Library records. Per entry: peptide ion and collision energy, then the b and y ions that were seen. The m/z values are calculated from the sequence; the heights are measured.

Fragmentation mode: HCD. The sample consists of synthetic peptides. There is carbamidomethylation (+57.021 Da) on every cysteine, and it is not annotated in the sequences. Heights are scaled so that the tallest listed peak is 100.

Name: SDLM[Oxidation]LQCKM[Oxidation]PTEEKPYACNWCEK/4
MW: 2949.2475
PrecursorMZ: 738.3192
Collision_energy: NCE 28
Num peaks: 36
147.11 12 y1
203.07 27 b2
276.16 9 y2
316.15 39 b3
436.19 9 y3
463.19 47 b4
570.25 6 b9 2+
576.27 20 b5
604.60 17 y14 3+
614.25 34 y9 2+
622.27 13 y4
678.30 16 y10 2+
696.31 11 y16 3+
704.33 21 b6
733.82 19 b12 2+
736.31 12 y5
742.82 16 y11 2+
749.65 18 y17 3+
792.34 14 y18 3+
798.34 10 b13 2+
807.34 20 y12 2+
830.03 43 y19 3+
857.86 14 y13 2+
862.39 4 b14 2+
864.36 16 b7
879.04 16 y20 3+
896.34 12 y6
906.39 100 y14 2+
916.74 13 y21 3+
967.38 14 y7
979.91 12 y15 2+
992.45 14 b8
1123.97 4 y17 2+
1130.44 7 y8
1227.49 64 y9
1484.63 4 y11

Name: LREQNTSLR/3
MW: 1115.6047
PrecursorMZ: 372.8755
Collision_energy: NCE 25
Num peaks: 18
144.61 1 y2 2+
175.12 32 y1
188.12 3 y3 2+
200.12 1 b3 2+
238.65 4 y4 2+
264.15 10 b4 2+
270.19 12 b2
288.20 45 y2
321.17 4 b5 2+
371.70 8 b6 2+
375.24 100 y3
399.24 11 b3
476.28 36 y4
502.27 9 y8 2+
527.29 36 b4
590.33 11 y5
641.34 32 b5
742.38 1 b6

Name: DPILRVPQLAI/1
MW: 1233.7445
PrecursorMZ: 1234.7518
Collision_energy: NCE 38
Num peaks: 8
213.09 7 b2
326.17 22 b3
439.26 6 b4
541.33 8 y5
595.36 12 b5
796.50 2 y7
909.59 3 y8
1119.72 100 y10

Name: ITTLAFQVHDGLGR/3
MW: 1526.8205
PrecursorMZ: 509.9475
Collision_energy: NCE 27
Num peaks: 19
215.14 31 b2
232.14 3 y2
316.19 3 b3
327.67 4 y6 2+
377.20 3 y7 2+
402.25 11 y4
441.23 6 y8 2+
514.77 34 y9 2+
517.27 11 y5
550.29 70 y10 2+
606.83 36 y11 2+
648.85 5 b12 2+
654.33 28 y6
657.35 100 y12 2+
707.88 41 y13 2+
753.40 19 y7
881.46 11 y8
1028.53 9 y9
1099.56 8 y10

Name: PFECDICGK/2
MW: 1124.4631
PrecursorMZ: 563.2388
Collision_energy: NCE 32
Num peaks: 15
147.11 47 y1
204.13 29 y2
245.13 47 b2
364.16 64 y3
374.17 22 b3
441.18 4 y7 2+
477.25 32 y4
514.71 6 y8 2+
534.20 5 b4
592.28 20 y5
649.23 21 b5
752.31 47 y6
762.31 9 b6
881.35 100 y7
1028.42 91 y8

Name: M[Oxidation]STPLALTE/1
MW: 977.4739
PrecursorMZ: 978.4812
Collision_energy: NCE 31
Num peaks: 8
235.07 81 b2
249.11 21 y2
336.12 41 b3
433.23 10 y4
546.26 20 b5
617.30 20 b6
643.37 100 y6
730.38 15 b7

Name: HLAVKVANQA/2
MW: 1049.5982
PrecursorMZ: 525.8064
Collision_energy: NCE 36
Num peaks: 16
218.11 10 y2
251.15 100 b2
322.19 23 b3
324.71 5 b6 2+
332.16 7 y3
360.23 11 b7 2+
417.25 5 b8 2+
421.26 38 b4
481.28 10 b9 2+
502.26 5 y5
549.35 7 b5
648.42 9 b6
719.46 18 b7
729.43 10 y7
800.46 23 y8
913.55 10 y9

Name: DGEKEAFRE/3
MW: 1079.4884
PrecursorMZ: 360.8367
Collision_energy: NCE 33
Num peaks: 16
148.06 7 y1
173.06 9 b2
226.12 3 y3 2+
302.10 4 b3
304.16 37 y2
390.21 27 y6 2+
430.19 1 b4
451.23 81 y3
454.73 3 y7 2+
467.22 3 b8 2+
483.24 26 y8 2+
522.27 100 y4
559.24 6 b5
630.27 2 b6
651.31 82 y5
779.40 20 y6

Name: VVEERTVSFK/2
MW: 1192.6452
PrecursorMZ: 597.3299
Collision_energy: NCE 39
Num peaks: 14
147.11 91 y1
199.14 36 b2
294.18 40 y2
381.21 21 y3
433.74 9 y7 2+
547.80 22 y9 2+
613.33 13 b5
714.38 16 b6
737.43 10 y6
866.47 26 y7
900.48 48 b8
995.52 100 y8
1047.55 11 b9
1094.58 43 y9

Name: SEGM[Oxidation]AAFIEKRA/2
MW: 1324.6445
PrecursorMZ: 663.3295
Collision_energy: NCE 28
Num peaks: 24
217.08 17 b2
246.16 11 y2
274.10 22 b3
374.25 32 y3
417.75 2 y7 2+
421.14 18 b4
453.26 6 y8 2+
492.18 8 b5
503.29 29 y4
526.78 15 y9 2+
555.29 100 y10 2+
563.21 9 b6
616.38 28 y5
618.81 12 b11 2+
619.81 13 y11 2+
710.28 6 b7
763.45 51 y6
823.37 3 b8
834.48 43 y7
905.52 38 y8
952.41 3 b9
1052.56 3 y9
1080.50 1 b10
1109.58 14 y10